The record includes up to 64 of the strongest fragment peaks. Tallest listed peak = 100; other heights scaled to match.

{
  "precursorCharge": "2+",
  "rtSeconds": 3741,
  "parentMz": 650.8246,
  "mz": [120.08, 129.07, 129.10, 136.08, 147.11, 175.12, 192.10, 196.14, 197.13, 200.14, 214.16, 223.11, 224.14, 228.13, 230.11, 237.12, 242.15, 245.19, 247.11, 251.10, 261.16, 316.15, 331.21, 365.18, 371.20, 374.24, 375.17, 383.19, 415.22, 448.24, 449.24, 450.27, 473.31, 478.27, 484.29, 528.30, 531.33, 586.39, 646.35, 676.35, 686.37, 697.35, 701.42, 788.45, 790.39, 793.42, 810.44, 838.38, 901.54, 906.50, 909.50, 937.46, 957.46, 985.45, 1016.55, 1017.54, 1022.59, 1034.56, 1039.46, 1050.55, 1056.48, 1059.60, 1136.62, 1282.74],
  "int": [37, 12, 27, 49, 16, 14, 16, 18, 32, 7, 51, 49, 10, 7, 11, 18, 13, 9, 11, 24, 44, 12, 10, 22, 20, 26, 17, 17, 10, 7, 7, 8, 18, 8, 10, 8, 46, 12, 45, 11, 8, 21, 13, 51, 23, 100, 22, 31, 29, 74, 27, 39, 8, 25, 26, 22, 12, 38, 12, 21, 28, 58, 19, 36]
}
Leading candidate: SYLFNDLSDVK (0.95)
PTMs: none; Molecular formula: C59H89N13O20; Theoretical neutral mass: 1299.6347 Da; Precursor error: -0.0 ppm; Matched intensity: 20%; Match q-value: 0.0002; Observed mass: 1299.635 Da; Peptide ends: one end was not made by the enzyme
Assigned peaks: 147.11 (y_1); 448.24 (y_4); 676.35 (y_6); 790.39 (y_7); 937.46 (y_8); 1050.55 (y_9); 251.10 (b_2); 129.10 (y_1-H2O); 223.11 (a_2); 120.08 (imm F); 136.08 (imm Y)

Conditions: Proteolysis: trypsin. Spectra were acquired on Orbitrap Exploris 480.